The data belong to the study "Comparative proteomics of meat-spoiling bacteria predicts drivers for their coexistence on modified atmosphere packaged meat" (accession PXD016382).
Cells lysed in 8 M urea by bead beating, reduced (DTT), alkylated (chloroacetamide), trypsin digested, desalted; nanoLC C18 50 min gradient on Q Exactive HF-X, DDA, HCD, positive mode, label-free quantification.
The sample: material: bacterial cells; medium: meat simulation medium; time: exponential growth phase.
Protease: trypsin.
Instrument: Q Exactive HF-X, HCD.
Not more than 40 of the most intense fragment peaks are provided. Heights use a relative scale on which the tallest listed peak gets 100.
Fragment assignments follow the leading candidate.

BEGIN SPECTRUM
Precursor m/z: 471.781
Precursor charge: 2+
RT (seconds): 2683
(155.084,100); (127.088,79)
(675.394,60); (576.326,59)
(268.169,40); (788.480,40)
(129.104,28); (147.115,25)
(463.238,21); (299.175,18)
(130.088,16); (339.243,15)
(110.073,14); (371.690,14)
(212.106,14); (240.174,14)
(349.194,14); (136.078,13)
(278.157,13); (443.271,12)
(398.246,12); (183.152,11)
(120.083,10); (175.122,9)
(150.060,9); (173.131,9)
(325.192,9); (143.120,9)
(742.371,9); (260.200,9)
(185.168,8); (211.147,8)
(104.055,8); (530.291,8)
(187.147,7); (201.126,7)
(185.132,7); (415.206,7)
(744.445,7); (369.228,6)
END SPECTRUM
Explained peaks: {"104.055": "immonium M", "127.088": "a2", "129.104": "y1-H2O", "130.088": "y1-NH3", "147.115": "y1", "155.084": "b2", "183.152": "internal PL-CO", "211.147": "internal PL", "240.174": "a3", "268.169": "b3", "278.157": "y2", "299.175": "internal LNA", "349.194": "y3", "398.246": "internal VLNA", "443.271": "y8^2+", "463.238": "y4", "576.326": "y5", "675.394": "y6", "788.480": "y7"}
Call: GPLVLNAMK (99%)
PTMs: none | Molecular formula: C42H75N11O11S | Bond coverage: 8 of 8 | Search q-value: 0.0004 | Neutral mass: 941.547 Da